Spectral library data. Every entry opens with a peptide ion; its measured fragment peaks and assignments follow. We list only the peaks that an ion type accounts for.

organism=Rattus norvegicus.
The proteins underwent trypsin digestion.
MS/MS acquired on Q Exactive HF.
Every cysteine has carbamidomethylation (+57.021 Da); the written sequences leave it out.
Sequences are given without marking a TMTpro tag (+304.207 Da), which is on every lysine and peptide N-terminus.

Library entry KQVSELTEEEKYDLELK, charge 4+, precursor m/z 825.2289
```text
(305.21;24) [whole tag]
(451.32;54) [y(1)]
(564.40;37) [y(2)]
(693.45;28) [y(3)]
(737.52;21) [b(1)]
(806.53;64) [y(4)]
(865.58;23) [b(2)]
(921.56;30) [y(5)]
(936.65;11) [a(3)]
(964.64;30) [b(3)]
(1051.68;16) [b(4)]
(1084.62;30) [y(6)]
(1180.72;43) [b(5)]
(1293.80;38) [b(6)]
(1394.85;20) [b(7)]
(1516.92;18) [y(7)]
(1523.90;23) [b(8)]
(1645.97;13) [y(8)]
(1652.93;28) [b(9)]
(1775.01;15) [y(9)]
(1781.98;24) [b(10)]
(2005.10;26) [y(11)]
(2118.19;17) [y(12)]
(2214.28;36) [b(11)]
(2334.25;80) [y(14)]
(2377.34;16) [b(12)]
(2492.37;100) [b(13)]
(2561.38;13) [y(16)]
(2605.45;22) [b(14)]
(2734.50;64) [b(15)]
```
Confidence: confident

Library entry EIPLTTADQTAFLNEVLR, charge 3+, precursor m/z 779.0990
```text
(120.08;71) [Imm-F]
(175.12;23) [y(1)]
(244.09;10) [internal DQ]
(305.21;20) [whole tag]
(434.26;28) [b(1)]
(519.35;9) [a(2)]
(547.34;100) [b(2)]
(630.36;20) [y(5)]
(729.48;9) [a(4)]
(743.44;26) [y(6)]
(757.48;47) [b(4)]
(840.52;12) [b(5)-H2O]
(858.53;15) [b(5)]
(890.51;53) [y(7)]
(941.56;20) [b(6)-H2O]
(959.58;9) [b(6)]
(961.55;53) [y(8)]
(1012.60;9) [b(7)-H2O]
(1062.60;40) [y(9)]
(1145.64;13) [b(8)]
(1173.63;13) [y(10)-NH3]
(1190.65;16) [y(10)]
(1305.68;25) [y(11)]
(1356.73;12) [b(10)-H2O]
```
Confidence: confident

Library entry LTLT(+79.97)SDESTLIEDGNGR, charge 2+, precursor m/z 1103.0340
```text
(175.12;18) [y(1)]
(305.21;45) [whole tag]
(390.30;13) [a(1)]
(403.20;100) [y(4)]
(418.30;63) [b(1)]
(518.23;25) [y(5)]
(519.35;21) [b(2)]
(632.43;13) [b(3)]
(647.27;10) [y(6)]
(715.47;30) [b(4)-H3PO4]
(760.36;10) [y(7)]
(917.53;14) [b(6)-H3PO4]
(1061.52;16) [y(10)]
(1172.55;9) [y(11)-H2O]
(1190.56;40) [y(11)]
(1392.62;31) [y(13)]
(1475.66;23) [y(14)-H3PO4]
(1588.74;10) [y(15)-H3PO4]
(1689.79;26) [y(16)-H3PO4]
```
Confidence: probable

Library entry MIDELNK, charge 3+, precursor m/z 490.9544
```text
(201.12;2) [internal ID-CO]
(217.08;3) [internal DE-CO]
(228.13;2) [internal LN]
(229.12;5) [internal ID]
(245.08;11) [internal DE]
(305.21;23) [whole tag]
(408.26;9) [a(1)]
(436.25;56) [b(1)]
(451.32;43) [y(1)]
(521.34;5) [a(2)]
(547.35;1) [y(2)-H2O]
(548.34;16) [y(2)-NH3]
(549.34;31) [b(2)]
(565.36;73) [y(2)]
(661.42;3) [y(3)-NH3]
(664.37;93) [b(3)]
(678.45;6) [y(3)]
(765.41;25) [a(4)]
(775.40;3) [b(4)-H2O]
(790.46;1) [y(4)-NH3]
(793.41;100) [b(4)]
(878.50;2) [a(5)]
(906.49;5) [b(5)]
```
Confidence: confident